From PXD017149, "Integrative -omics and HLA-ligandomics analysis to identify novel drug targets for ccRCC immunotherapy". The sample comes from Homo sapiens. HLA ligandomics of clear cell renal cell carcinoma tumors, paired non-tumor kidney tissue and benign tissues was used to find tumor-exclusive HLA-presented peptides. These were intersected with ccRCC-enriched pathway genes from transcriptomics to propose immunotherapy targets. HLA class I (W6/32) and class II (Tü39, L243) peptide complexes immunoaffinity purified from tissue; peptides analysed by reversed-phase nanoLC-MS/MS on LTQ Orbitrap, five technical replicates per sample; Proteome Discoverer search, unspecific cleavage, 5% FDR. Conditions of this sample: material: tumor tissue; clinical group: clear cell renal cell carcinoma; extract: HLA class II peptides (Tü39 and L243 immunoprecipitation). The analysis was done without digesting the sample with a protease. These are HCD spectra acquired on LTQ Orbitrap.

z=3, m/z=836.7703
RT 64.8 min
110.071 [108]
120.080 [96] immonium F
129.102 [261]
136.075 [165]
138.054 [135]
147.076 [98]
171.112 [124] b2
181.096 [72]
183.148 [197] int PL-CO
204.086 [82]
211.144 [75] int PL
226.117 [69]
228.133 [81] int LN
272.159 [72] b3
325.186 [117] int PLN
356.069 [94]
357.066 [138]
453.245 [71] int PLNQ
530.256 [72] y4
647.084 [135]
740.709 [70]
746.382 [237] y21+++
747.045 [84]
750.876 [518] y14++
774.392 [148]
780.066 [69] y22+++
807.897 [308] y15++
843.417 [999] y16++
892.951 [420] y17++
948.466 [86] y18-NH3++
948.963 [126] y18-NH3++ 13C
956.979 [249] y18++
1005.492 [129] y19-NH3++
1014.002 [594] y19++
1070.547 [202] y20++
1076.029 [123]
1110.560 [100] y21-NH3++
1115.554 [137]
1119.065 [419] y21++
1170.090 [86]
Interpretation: VATPLNQVANPNSAIFGGARPREE
Confidence in the match: probable, 90%
Competing matches: none found
Theoretical neutral mass: 2507.2881 Da | Intensity explained: 73% | Backbone bonds with an ion: 10 of 23 | Species: Homo sapiens | Neutral mass: 2507.289 Da